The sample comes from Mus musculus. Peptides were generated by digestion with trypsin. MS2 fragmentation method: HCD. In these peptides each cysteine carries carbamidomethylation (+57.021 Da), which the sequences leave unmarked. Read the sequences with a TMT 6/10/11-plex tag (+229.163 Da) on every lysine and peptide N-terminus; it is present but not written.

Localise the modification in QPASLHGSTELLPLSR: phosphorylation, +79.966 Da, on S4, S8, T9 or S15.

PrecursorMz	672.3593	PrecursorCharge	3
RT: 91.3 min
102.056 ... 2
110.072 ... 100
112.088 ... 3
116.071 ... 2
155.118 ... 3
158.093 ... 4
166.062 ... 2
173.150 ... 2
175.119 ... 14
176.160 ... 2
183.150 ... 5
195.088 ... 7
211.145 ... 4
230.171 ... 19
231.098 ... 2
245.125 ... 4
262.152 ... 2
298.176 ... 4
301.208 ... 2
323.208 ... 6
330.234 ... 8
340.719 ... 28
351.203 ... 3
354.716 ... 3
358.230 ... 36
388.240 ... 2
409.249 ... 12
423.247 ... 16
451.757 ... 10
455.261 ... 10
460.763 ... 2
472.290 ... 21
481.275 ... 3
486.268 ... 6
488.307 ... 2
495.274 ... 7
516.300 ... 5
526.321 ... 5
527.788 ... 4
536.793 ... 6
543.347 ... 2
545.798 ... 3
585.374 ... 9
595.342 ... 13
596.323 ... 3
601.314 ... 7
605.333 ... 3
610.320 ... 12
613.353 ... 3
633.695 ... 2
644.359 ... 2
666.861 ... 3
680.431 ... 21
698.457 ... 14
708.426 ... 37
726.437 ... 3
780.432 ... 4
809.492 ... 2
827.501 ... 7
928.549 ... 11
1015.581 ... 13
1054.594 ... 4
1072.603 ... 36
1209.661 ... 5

Supporting ion data: y9+ at 1015.581, y10+ at 1072.603 and y11+ at 1209.661. Fit: S4, not S8. The modification must be on S4, not on T9, to fit y8+ at 928.549, y9+ at 1015.581 and y10+ at 1072.603. When tested against y4+ at 472.290, y6+ at 698.457 and y10+ at 1072.603, the placement at S4 holds and the placement at S15 does not. Modification site S4, peptide QPAS[Phospho]LHGSTELLPLSR.

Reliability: 99%
Explained peaks: y1+ 175.119 | y2+ 262.152 | y4+ 472.290 | y5+ 585.374 | y6+ 698.457 | y7+ 827.501 | y8+ 928.549 | y9+ 1015.581 | y10+ 1072.603 | y11+ 1209.661 | y11++ 605.333 | b1+ 358.230 | b3+ 526.321 | y1-NH3+ 158.093 | y2-NH3+ 245.125 | y4-NH3+ 455.261 | y7-H2O+ 809.492 | y10-H2O+ 1054.594 | y15-H3PO4++ 780.432 | b4-H3PO4+ 595.342 | b5-H3PO4+ 708.426 | b6-H3PO4++ 423.247 | b7-H3PO4++ 451.757 | b8-H3PO4++ 495.274 | b9-H3PO4++ 545.798 | b10-H3PO4++ 610.320 | b11-H3PO4++ 666.861 | a1+ 330.234 | int(LP-CO) 183.150 | int(HG) 195.088 | int(LP) 211.145 | int(TE) 231.098 | int(PLS) 298.176 | Imm-E 102.056 | Imm-H 110.072 | Imm-R-NH3 112.088 | tag ion 230.171